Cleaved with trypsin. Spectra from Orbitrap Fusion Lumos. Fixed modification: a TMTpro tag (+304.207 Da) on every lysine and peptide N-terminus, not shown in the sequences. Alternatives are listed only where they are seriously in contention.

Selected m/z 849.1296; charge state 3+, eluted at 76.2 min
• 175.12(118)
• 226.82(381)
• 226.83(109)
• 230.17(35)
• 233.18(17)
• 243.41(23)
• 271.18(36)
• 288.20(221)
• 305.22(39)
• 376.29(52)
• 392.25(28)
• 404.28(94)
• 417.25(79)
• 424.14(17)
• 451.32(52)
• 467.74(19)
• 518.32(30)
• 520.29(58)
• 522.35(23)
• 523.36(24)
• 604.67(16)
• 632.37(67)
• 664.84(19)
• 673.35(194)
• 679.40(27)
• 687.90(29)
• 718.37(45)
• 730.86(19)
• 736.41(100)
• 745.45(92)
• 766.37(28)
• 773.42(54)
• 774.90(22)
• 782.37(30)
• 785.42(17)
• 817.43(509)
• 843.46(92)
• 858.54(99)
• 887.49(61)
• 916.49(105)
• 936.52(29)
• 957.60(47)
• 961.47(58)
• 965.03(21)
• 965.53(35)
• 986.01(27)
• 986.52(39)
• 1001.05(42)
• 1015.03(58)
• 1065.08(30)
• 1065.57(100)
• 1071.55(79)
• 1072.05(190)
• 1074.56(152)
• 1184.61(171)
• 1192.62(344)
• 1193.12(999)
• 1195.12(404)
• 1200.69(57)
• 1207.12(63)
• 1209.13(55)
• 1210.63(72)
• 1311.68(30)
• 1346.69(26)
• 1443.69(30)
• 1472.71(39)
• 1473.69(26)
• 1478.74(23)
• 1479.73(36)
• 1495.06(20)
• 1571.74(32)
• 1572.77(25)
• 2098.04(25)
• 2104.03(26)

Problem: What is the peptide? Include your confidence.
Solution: VNGGLLVQDRDLGMVGAEELR
Match probability: 0.99
Alternatives: none

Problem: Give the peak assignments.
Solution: y1 175.12, y2 288.20, y3 417.25, y7 773.42, y9 961.47, y10 1074.56, y12(2+) 673.35, y13(2+) 730.86, y18(2+) 986.01, y20(2+) 1071.55, b1 404.28, b2 518.32, b4 632.37, b5 745.45, b6 858.54, b7 957.60, b9 1200.69, b11(2+) 736.41, b15(2+) 936.52, b16(2+) 965.03, b18(2+) 1065.08, y2-NH3 271.18, y12-NH3(2+) 664.84, y13-NH3 1443.69, y14-NH3 1571.74, a1 376.29, precursor-NH3(3+) 843.46, tag ion 305.22, b16(2+) iso1 965.53, y20(2+) iso1 1072.05

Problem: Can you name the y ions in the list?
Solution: y1, y2, y3, y7, y9, y10, y12, y13, y18 and y20.

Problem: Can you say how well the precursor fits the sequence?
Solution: Theory gives m/z 849.1291; the error is then +0.6 ppm.

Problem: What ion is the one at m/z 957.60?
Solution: m/z 957.60 is b7: the first 7 residues (VNGGLLV), charge 1+.